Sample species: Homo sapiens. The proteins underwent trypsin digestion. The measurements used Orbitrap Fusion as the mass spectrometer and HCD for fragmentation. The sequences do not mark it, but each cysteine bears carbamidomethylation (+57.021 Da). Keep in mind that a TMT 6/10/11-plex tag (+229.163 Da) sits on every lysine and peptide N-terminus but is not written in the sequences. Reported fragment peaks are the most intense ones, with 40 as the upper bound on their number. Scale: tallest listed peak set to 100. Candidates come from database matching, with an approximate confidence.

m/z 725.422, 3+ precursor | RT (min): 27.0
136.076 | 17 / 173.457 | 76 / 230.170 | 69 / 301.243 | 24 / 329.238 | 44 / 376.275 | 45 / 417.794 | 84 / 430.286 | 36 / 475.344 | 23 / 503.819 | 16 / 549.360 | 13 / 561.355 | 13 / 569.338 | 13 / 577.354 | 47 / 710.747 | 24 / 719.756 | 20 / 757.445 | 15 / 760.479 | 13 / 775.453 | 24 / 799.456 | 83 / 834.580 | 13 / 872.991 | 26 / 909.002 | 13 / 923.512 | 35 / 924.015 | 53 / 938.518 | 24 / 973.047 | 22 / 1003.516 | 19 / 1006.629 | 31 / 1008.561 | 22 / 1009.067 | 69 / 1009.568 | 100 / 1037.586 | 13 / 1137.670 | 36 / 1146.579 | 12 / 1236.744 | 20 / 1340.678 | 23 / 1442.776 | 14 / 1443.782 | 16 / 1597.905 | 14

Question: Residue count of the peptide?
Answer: 13 residues.

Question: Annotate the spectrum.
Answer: Imm-Y 136.076, intact tag 230.170, a1 301.243, b1 329.238, y1 376.275, y3²⁺ 417.794, b2 430.286, y5²⁺ 503.819, a3 549.360, y6²⁺ 569.338, b3 577.354, b5-H2O 757.445, b5 775.453, y10²⁺ 799.456, y3 834.580, y11²⁺ 872.991, y12²⁺ 923.512, y12²⁺ 13C 924.015, b6 938.518, y5 1006.629, b7 1037.586, y6 1137.670, y7 1236.744, b10 1340.678, y10 1597.905

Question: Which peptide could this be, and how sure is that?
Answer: VTFPTYVMGDTKK [0.99]